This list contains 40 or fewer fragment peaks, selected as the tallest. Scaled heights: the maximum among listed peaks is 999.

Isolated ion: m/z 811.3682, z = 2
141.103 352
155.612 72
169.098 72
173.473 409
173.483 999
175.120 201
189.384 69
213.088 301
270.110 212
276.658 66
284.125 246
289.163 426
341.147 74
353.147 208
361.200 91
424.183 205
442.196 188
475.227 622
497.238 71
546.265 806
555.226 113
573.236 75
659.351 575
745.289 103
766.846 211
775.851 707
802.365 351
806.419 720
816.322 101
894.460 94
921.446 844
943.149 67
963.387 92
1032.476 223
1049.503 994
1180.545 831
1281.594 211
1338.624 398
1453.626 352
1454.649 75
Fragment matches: y1 = 175.12 | y2 = 289.16 | y4 = 475.23 | y5 = 546.27 | y6 = 659.35 | y7 = 806.42 | y8 = 921.45 | y9 = 1049.50 | y10 = 1180.55 | y11 = 1281.59 | y12 = 1338.62 | y14(2+) = 775.85 | b2 = 169.10 | b3 = 284.13 | b4 = 341.15 | b5 = 442.20 | b6 = 573.24 | b8 = 816.32 | b9 = 963.39 | y9-NH3 = 1032.48 | y14-H2O(2+) = 766.85 | b5-H2O = 424.18 | b6-H2O = 555.23 | a2 = 141.10 | parent-H2O(2+) = 802.37 | internal PD = 213.09 | internal PDG = 270.11
Assignment: APDGTMQDFLAGENR - 99%
PTMs: none
Elemental formula: C67H104N20O25S
Mass error: +1.0 ppm
Explained intensity: 79%
Protein's organism: Nitratidesulfovibrio vulgaris
Observed mass: 1620.722 Da
Residues the ladder does not order: G12-E13

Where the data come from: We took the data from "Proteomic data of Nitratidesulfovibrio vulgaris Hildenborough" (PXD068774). This sample is of Nitratidesulfovibrio vulgaris str. Hildenborough origin. Experimental condition: strain: Hildenborough DSM 644; material: whole cell pellet; treatment: no sulfamethoxazole; dose: 0 µM; medium: hydrogen, acetate, sulfate; time: day 31, late stationary phase; extract: tryptic digest of crude extract. Digested with trypsin. The spectra come from Orbitrap Fusion, and fragmentation was by HCD.